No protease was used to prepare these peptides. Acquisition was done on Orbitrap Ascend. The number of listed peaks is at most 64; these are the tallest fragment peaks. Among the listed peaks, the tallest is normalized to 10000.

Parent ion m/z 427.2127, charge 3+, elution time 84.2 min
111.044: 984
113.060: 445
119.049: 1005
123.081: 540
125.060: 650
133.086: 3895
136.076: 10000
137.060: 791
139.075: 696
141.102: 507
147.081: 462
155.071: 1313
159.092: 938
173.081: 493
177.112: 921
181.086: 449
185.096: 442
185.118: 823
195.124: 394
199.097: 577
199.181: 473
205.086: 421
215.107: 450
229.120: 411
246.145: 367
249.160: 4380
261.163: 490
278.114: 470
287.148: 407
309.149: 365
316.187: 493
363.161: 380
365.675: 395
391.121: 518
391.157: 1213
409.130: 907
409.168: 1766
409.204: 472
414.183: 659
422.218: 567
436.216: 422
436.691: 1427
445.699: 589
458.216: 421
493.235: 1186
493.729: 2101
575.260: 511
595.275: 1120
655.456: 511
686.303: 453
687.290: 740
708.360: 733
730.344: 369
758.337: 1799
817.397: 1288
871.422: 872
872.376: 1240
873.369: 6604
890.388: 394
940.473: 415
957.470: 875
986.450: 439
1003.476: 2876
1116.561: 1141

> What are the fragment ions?
y2 = 246.145 | y6 = 817.397 | y7 = 1003.476 | y8 = 1116.561 | b6 = 871.422 | b6²⁺ = 436.216 | y2-NH3 = 229.120 | y7-NH3 = 986.450 | y7-H2O²⁺ = 493.235 | y7-NH3²⁺ = 493.729 | a2 = 249.160 | internal WDR = 458.216 | internal WDRH = 595.275 | imm(Y) = 136.076 | imm(W) = 159.092

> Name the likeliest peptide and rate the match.
YIWDRHYNI, probability 99%